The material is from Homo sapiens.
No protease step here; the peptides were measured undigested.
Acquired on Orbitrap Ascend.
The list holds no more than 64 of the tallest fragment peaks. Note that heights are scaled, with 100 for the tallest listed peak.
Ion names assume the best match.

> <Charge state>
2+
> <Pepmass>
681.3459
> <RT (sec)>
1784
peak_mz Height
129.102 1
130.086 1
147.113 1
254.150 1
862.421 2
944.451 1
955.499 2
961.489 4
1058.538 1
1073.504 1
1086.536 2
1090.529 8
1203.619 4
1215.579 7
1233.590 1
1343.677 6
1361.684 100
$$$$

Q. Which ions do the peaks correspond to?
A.
147.113	y1 +K
862.421	y7
961.489	y8 +V
1090.529	y9 +E
1203.619	y10 +I
955.499	b9
1086.536	b10 +M
1215.579	b11 +E
129.102	y1-H2O
130.086	y1-NH3
1073.504	y9-NH3
254.150	b3-H2O
1058.538	a10
1361.684	p

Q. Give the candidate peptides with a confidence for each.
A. GTIEVQRGNMEK, near certain

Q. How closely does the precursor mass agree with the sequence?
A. Calculated m/z 681.3457 implies an error of +0.3 ppm.